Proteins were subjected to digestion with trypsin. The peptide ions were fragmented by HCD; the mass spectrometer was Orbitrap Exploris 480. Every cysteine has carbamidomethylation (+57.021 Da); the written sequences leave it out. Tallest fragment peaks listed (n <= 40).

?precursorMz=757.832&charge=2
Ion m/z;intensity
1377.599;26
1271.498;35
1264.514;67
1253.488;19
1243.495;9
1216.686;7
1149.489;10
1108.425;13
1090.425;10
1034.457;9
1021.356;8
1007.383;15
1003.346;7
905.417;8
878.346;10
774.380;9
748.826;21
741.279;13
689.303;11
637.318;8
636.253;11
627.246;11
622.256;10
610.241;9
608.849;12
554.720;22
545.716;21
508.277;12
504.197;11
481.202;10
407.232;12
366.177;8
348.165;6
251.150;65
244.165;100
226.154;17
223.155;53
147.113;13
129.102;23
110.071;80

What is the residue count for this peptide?
12 residues.

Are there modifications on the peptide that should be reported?
No reportable modification.

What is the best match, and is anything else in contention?
HLDDEMHETYPK [0.99]

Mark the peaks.
147.113 y1 +K
244.165 y2 +P
407.232 y3 +Y
508.277 y4 +T
637.318 y5 +E
774.380 y6 +H
905.417 y7 +M
1034.457 y8 +E
1149.489 y9 +D
1264.514 y10 +D
1377.599 y11 +L
689.303 y11++
251.150 b2 +HL
366.177 b3 +D
481.202 b4 +D
610.241 b5 +E
741.279 b6 +M
878.346 b7 +H
1007.383 b8 +E
504.197 b8++
1108.425 b9 +T
554.720 b9++
1271.498 b10 +Y
636.253 b10++
129.102 y1-H2O
226.154 y2-H2O
348.165 b3-H2O
1090.425 b9-H2O
545.716 b9-H2O++
1253.488 b10-H2O
627.246 b10-H2O++
223.155 a2
748.826 p-H2O++
110.071 immonium H

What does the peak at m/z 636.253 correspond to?
m/z 636.253 corresponds to b10++, i.e. the first 10 residues (HLDDEMHETY), charge 2+.

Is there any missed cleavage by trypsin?
No missed cleavages.

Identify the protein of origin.
Long-chain-fatty-acid--CoA ligase FadD15 (BILFYP9_02735, A0A6N2VM26, Bacteroides intestinalis), residues 151 to 162 (not unique: other genes encoding it, 2).

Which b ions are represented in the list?
b2, b3, b4, b5, b6, b7, b8, b9 and b10.